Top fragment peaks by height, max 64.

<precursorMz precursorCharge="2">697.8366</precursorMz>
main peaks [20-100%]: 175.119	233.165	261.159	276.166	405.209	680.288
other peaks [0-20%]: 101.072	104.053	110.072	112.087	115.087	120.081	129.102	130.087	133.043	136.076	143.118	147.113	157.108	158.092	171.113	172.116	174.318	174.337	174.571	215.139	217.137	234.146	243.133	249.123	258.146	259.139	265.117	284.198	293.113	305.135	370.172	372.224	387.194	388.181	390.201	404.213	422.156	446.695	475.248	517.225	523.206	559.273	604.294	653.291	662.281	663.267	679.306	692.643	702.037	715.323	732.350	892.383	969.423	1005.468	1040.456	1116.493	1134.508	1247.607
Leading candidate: FLELC[Carbamidomethyl]QEAQEK (near certain)
Mods: carbamidomethylation on C5
Molecular formula: C60H95N15O21S
Share of listed intensity explained: 31%
Cleavages seen: 8 of 10
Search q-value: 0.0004
Organism: Psylliodes chrysocephalus
Ion assignments:
immonium Q	101.072
immonium F	120.081
y1-H2O	129.102
y1-NH3	130.087
immonium C(cam)	133.043
y1	147.113
a2	233.165
y2-H2O	258.146
b2	261.159
b3	390.201
y3	404.213
y7 2+	446.695
y4	475.248
y5	604.294
y6-NH3	715.323
y6	732.350
y7	892.383
y8	1005.468
y9-H2O	1116.493
y9	1134.508

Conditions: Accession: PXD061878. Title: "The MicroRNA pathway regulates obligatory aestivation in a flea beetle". organism=Psylliodes chrysocephalus. Experimental condition: material: whole body, adult females (pool of 4). Digestion was done with trypsin. The fragmentation method was HCD, and the measurements were made on Q Exactive.